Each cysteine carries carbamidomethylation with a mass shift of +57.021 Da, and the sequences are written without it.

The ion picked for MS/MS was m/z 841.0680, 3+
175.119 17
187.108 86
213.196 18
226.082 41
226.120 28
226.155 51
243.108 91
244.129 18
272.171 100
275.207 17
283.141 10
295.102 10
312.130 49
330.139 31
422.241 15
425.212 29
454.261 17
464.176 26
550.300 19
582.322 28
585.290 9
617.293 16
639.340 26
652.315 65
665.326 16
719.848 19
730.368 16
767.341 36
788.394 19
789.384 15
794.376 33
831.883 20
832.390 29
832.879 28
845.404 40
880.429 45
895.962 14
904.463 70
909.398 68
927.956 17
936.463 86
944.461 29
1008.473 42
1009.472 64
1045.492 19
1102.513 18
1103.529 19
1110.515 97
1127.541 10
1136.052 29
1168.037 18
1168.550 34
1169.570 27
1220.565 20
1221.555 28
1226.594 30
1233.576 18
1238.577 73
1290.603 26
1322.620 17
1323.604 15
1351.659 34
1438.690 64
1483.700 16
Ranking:
* SVGSGFDPKVEQGPQVDEDQM(+15.99)KK (prob. 99%)
Mods: oxidation on M21 | Chemical formula: C106H169N29O40S | Monoisotopic mass: 2520.1802 Da | Intensity explained: 37% | Cleavages seen: 13 of 22 | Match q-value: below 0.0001 | Protein match: aldehyde dehydrogenase (NAD(+)) (DPMN_103504, A0A9D4HA63) | Protein's organism: Dreissena polymorpha | Measured neutral mass: 2520.182 Da
Labelled peaks: 275.21 (y2), 422.24 (y3), 550.30 (y4), 665.33 (y5), 794.38 (y6), 909.40 (y7), 1008.47 (y8), 1233.58 (y10), 617.29 (y10^2+), 1290.60 (y11), 936.46 (y16^2+), 1168.04 (y21^2+), 187.11 (b2), 244.13 (b3), 1103.53 (b11), 730.37 (y6-CH4SO), 845.40 (y7-CH4SO), 585.29 (y10-CH4SO^2+), 1226.59 (y11-CH4SO), 1483.70 (y13-CH4SO), 904.46 (y16-CH4SO^2+), 927.96 (y16-NH3^2+), 1136.05 (y21-CH4SO^2+), 226.12 (b3-H2O), 283.14 (internal QGP), 582.32 (internal PKVEQ)

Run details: The biological material was derived from Dreissena polymorpha. Enzymatic digestion was performed using trypsin. Analysis was carried out on Q Exactive.